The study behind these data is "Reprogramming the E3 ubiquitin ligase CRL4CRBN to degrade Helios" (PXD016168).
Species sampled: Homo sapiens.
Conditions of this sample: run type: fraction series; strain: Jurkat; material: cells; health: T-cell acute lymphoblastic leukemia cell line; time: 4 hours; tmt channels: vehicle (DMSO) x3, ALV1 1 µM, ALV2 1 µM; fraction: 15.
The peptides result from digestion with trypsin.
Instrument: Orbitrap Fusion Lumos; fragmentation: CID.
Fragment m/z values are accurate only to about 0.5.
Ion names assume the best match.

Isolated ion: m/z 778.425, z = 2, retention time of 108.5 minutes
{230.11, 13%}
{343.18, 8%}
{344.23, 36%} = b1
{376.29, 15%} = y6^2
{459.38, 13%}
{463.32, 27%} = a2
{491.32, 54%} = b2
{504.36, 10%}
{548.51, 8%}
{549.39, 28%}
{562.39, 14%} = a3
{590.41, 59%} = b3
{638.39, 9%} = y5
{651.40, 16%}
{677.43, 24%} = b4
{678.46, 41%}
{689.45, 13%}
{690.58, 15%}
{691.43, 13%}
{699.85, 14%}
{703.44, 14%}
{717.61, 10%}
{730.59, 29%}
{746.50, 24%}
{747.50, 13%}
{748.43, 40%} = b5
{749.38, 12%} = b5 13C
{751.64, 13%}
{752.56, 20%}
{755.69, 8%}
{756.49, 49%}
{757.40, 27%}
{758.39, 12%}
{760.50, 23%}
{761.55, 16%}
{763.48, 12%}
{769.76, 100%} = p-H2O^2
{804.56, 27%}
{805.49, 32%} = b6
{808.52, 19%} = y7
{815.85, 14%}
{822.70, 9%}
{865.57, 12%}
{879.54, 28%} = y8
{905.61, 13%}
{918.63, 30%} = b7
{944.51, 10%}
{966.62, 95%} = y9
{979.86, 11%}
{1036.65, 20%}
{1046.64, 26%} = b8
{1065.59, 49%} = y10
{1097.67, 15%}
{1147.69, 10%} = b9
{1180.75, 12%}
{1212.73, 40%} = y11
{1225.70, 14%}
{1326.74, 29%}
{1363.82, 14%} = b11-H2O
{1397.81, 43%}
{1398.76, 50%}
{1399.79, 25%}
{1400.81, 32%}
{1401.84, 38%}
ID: [+229.1629]-NFVSAGIQTSFR (prob. 99%)
PTMs: a TMT 6/10/11-plex tag on the N-terminus
Formula: C67[13C]4H111N18[15N]O20
Monoisotopic mass: 1554.8357 Da
Matched intensity: 47%
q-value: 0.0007
Protein: Probable ATP-dependent RNA helicase DDX5 (DDX5, P17844)
Protein's organism: Homo sapiens
Specificity: one end was not made by the enzyme